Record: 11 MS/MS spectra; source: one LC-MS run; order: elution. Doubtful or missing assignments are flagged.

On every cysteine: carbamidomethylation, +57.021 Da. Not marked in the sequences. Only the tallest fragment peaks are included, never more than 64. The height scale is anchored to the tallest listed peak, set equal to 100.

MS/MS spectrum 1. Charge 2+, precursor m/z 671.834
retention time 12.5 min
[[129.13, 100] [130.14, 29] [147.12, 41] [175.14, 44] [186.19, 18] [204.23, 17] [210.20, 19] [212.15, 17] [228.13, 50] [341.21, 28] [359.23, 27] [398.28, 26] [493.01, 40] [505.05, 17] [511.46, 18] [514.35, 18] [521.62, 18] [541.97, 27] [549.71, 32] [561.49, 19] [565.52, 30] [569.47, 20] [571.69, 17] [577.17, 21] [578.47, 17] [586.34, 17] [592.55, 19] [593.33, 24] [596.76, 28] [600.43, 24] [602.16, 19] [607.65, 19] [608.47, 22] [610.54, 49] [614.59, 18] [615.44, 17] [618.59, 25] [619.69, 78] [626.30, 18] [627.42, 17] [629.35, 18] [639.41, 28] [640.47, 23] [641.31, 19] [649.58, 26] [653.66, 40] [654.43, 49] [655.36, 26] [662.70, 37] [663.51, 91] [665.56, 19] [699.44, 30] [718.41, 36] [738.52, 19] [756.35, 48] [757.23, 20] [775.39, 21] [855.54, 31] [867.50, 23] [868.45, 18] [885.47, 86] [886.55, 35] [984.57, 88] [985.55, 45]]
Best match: EASNSPIERDPK 0.15; alternatively NLAMRMRYCK 0.15
What each peak is, taking the likeliest candidate: 129.13 = y1-H2O | 147.12 = y1 | 341.21 = y3-H2O | 359.23 = y3 | 493.01 = b9 2+ | 586.34 = b6 | 607.65 = y11 2+ | 626.30 = y5-H2O | 662.70 = precursor-H2O 2+ | 699.44 = b7 | 984.57 = b9 | 985.55 = b9 M+1

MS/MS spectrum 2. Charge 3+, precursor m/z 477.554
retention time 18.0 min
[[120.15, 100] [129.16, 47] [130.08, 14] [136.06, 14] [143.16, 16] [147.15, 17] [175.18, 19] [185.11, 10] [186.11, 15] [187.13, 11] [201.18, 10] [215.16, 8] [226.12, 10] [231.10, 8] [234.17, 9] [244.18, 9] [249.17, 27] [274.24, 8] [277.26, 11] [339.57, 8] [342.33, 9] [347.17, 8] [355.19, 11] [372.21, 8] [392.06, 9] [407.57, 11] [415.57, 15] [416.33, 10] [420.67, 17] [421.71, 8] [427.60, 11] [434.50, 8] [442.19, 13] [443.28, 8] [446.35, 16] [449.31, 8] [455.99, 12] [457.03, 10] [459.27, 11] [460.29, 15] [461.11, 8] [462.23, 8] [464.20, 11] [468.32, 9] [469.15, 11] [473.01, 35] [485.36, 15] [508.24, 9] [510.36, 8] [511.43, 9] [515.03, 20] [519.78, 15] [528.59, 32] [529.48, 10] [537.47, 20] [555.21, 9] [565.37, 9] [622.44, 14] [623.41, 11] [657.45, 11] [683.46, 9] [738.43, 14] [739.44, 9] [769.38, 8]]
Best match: unassigned

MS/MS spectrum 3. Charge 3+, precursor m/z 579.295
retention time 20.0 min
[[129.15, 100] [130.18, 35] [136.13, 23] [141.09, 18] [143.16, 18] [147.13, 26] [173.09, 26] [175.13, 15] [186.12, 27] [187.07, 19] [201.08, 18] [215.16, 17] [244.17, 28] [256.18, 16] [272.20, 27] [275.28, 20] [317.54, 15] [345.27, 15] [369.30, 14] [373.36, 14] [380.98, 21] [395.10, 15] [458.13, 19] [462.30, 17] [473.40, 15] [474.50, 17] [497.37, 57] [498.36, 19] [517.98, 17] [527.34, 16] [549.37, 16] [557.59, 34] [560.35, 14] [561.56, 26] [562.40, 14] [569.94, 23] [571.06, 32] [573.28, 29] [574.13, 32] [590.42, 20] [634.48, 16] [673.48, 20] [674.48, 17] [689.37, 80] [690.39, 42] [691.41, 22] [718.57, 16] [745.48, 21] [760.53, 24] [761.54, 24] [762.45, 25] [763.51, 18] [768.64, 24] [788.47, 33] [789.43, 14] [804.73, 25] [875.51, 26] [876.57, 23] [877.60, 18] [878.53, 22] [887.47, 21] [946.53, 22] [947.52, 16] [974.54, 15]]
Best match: KGPEDFAIDEHPRPK 0.99
What each peak is: 129.15 = y1-H2O | 147.13 = y1 | 186.12 = b2 | 244.17 = y2 | 373.36 = b7 2+ | 497.37 = y4 | 498.36 = y4 M+1 | 527.34 = b5 | 634.48 = y5 | 745.48 = b7 or y6-H2O | 804.73 = y14 2+ | 878.53 = y7

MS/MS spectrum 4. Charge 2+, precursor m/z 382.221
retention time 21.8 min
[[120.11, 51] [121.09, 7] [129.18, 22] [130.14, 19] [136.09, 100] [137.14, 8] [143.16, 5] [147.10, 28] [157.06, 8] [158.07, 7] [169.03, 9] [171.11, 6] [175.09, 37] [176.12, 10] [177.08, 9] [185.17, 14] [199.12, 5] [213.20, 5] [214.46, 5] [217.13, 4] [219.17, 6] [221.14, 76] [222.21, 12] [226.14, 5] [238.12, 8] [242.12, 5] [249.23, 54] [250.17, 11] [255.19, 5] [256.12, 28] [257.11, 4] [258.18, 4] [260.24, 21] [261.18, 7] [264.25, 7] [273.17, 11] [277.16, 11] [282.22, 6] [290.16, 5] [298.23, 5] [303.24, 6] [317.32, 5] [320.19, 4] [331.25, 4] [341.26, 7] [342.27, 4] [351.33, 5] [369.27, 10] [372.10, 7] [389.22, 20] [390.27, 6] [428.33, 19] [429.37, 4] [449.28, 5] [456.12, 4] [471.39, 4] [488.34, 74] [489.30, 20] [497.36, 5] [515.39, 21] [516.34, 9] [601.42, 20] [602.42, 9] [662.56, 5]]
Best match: TFSPALK 0.90
What each peak is: 120.11 = Imm-F | 129.18 = y1-H2O | 147.10 = y1 | 221.14 = a2 | 249.23 = b2 | 260.24 = y2 | 331.25 = y3 | 428.33 = y4 | 429.37 = y4 M+1 | 497.36 = y5-H2O | 515.39 = y5 | 516.34 = y5 M+1

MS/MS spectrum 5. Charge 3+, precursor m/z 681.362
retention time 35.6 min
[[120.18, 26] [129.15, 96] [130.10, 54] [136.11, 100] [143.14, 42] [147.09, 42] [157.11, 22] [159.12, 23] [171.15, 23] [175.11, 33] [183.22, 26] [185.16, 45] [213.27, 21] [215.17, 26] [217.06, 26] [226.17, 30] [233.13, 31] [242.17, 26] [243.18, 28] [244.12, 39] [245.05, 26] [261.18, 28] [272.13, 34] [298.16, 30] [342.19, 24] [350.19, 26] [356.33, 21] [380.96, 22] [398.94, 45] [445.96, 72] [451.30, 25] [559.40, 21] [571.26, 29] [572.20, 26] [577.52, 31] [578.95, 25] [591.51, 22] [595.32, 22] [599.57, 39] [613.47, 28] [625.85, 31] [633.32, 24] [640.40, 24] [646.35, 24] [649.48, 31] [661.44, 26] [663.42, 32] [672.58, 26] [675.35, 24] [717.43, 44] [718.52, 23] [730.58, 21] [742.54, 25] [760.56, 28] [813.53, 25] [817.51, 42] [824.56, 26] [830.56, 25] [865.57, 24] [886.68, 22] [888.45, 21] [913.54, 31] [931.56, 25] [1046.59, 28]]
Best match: DEDAKPQKLQAAFPQINK via the M+1 peak 0.90
What each peak is: 120.18 = Imm-F | 129.15 = y1-H2O | 147.09 = y1 | 217.06 = a2 | 243.18 = y2-H2O | 261.18 = y2 | 342.19 = b3-H2O | 356.33 = y3-H2O | 559.40 = b5 | 577.52 = b10 2+ | 599.57 = y5 | 675.35 = precursor-H2O 3+ | 817.51 = y7 | 888.45 = y8

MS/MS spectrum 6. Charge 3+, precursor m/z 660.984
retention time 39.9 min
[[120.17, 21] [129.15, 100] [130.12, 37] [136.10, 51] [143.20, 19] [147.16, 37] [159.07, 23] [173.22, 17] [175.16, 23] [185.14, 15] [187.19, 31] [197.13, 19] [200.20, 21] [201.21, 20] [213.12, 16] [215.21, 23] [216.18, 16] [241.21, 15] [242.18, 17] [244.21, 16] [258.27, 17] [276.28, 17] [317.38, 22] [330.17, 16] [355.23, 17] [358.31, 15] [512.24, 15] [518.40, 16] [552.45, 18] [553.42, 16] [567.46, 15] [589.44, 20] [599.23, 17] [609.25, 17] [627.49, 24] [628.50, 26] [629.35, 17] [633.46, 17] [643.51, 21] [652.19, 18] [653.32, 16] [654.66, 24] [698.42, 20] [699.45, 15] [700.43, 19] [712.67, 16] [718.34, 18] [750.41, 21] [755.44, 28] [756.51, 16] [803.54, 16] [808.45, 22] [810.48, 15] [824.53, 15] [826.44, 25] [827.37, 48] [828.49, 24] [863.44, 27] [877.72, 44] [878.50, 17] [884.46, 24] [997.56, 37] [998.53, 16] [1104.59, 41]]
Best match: unassigned

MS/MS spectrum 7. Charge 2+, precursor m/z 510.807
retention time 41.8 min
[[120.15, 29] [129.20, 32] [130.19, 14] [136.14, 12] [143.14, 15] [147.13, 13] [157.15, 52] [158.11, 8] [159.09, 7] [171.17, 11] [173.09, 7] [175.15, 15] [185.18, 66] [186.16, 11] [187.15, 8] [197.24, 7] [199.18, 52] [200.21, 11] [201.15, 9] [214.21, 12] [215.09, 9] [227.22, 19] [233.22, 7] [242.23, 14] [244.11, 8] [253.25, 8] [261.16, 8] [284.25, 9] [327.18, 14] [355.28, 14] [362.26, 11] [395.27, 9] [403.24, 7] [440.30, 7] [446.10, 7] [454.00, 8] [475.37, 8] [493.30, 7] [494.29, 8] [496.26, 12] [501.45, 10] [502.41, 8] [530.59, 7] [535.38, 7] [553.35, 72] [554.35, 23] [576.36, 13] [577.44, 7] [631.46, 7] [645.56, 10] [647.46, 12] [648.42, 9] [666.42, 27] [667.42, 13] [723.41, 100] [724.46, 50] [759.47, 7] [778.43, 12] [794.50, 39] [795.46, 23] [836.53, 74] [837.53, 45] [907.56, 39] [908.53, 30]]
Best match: LIFATITNK 0.99
What each peak is: 120.15 = Imm-F | 129.20 = y1-H2O | 147.13 = y1 | 199.18 = a2 | 227.22 = b2 | 244.11 = y2-NH3 | 261.16 = y2 | 362.26 = y3 | 475.37 = y4 | 576.36 = y5 | 631.46 = a6 | 647.46 = y6 | 794.50 = y7 | 795.46 = y7 M+1 | 907.56 = y8

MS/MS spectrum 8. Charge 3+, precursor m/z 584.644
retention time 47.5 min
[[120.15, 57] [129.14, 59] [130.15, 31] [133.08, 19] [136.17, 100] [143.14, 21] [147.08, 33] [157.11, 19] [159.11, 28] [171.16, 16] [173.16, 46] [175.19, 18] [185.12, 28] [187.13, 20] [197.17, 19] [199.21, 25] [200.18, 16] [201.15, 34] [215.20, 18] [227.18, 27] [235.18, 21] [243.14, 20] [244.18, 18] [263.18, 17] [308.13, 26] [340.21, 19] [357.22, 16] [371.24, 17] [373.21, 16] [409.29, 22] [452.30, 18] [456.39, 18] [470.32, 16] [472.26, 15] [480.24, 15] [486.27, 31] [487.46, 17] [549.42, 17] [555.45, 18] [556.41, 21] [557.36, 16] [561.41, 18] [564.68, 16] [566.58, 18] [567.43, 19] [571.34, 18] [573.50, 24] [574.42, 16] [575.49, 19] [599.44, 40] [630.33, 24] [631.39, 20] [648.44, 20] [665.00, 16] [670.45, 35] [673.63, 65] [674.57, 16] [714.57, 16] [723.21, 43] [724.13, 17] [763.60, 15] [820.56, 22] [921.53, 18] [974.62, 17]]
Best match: IIPYQVPYFM(ox)SHIK 0.70
What each peak is: 120.15 = Imm-F | 129.14 = y1-H2O | 136.17 = Imm-Y | 147.08 = y1 | 199.21 = a2 or y3 2+ | 227.18 = b2 | 243.14 = y2-NH3 or y4 2+ | 561.41 = b9 2+ | 714.57 = b6 | 763.60 = y12 2+ | 974.62 = b8

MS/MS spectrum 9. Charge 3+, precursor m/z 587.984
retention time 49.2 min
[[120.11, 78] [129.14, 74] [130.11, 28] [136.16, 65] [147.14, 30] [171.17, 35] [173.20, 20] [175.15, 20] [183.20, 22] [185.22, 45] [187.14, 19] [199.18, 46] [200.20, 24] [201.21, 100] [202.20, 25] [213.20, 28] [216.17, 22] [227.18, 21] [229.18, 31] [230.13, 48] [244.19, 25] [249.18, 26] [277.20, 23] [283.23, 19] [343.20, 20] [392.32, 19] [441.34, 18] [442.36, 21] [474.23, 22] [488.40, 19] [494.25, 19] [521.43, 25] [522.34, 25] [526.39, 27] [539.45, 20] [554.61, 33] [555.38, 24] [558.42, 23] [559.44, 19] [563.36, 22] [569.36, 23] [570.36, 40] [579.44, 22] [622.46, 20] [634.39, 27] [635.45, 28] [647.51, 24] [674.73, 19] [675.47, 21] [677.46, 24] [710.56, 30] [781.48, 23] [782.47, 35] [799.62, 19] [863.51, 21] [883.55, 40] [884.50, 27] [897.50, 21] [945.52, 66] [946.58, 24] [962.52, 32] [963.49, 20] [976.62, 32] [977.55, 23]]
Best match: DNLASYSKPLGQDILK 0.95
What each peak is: 129.14 = y1-H2O | 136.16 = Imm-Y | 147.14 = y1 | 187.14 = y3 2+ | 230.13 = b2 | 343.20 = b3 | 442.36 = y8 2+ | 474.23 = y13 3+ | 488.40 = y4 | 710.56 = y13 2+ | 799.62 = b15-H2O 2+ | 883.55 = y8 | 884.50 = y8 M+1 | 976.62 = b9 | 977.55 = b9 M+1

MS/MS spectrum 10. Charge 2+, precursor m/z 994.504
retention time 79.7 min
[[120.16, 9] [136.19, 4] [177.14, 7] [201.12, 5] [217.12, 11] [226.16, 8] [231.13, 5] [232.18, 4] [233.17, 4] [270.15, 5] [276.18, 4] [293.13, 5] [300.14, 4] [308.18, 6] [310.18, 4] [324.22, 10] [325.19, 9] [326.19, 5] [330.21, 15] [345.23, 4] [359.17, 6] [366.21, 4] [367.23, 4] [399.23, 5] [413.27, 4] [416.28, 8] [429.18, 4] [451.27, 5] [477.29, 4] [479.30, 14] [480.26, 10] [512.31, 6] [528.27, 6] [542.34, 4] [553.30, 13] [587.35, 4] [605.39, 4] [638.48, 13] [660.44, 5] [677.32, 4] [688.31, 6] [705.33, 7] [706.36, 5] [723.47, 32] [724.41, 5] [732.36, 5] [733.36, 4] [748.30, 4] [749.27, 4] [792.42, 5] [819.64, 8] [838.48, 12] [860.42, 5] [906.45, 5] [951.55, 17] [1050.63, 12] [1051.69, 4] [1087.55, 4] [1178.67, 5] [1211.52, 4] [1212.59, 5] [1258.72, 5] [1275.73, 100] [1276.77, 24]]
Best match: unknown

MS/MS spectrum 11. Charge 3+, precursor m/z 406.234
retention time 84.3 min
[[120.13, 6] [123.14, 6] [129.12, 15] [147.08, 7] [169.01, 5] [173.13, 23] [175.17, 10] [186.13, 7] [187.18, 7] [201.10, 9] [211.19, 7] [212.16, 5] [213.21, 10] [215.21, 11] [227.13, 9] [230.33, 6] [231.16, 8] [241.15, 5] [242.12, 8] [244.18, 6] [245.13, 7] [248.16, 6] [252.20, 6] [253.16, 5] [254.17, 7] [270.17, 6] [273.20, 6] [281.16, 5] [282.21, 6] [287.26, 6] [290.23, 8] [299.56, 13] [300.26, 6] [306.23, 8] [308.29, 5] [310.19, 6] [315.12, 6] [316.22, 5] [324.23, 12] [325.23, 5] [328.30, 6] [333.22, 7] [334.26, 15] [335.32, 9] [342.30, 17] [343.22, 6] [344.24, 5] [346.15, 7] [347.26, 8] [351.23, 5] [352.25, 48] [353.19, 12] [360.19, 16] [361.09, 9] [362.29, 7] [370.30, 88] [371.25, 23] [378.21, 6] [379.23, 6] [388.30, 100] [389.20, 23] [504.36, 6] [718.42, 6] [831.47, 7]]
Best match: none found

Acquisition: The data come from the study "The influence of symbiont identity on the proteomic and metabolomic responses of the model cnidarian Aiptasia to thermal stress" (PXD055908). The biological source of the sample is Exaiptasia diaphana. The study asks how the identity of the dinoflagellate symbiont (native Breviolum minutum versus non-native Symbiodinium microadriaticum or Durusdinium trenchii) shapes the host proteome and metabolome response of the anemone Aiptasia to heat stress. Inoculated anemones were kept at control temperature or ramped to 32 °C, with 5 replicate jars per symbiont and temperature, and the host fraction was analysed. Sample details: material: host tissue fraction (symbionts removed). Proteolysis was carried out with trypsin. These are HCD spectra acquired on Orbitrap Fusion Lumos. Fragment masses are of low resolution, good to about 0.5 m/z.